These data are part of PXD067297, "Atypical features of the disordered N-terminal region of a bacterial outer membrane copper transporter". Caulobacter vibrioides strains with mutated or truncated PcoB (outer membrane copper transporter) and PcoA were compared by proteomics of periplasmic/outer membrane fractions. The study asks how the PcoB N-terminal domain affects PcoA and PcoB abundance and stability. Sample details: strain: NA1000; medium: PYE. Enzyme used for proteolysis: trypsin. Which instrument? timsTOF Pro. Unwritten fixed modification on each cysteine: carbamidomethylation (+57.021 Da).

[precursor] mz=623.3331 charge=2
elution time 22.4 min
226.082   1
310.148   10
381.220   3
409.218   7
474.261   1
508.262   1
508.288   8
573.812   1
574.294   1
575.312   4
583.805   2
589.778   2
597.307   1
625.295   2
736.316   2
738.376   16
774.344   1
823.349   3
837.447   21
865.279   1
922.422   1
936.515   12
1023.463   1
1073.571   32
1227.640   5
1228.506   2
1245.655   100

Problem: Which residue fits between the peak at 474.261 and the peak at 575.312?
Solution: The two peaks differ by 101.051; this matches threonine (T), residue mass 101.048.

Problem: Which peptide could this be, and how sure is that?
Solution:
  TAHVVYTAIDR (prob. 99%)

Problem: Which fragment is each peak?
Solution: y4 (474.261), y5 +T (575.312), y6 +Y (738.376), y7 +V (837.447), y8 +V (936.515), y9 +H (1073.571), b3 +TAH (310.148), b4 +V (409.218), b5 +V (508.288), a4 (381.220), prec (1245.655)

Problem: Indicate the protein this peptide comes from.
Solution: beta-N-acetylhexosaminidase (CCNA_02085, A0A0H3C9G9), residues 221 to 231.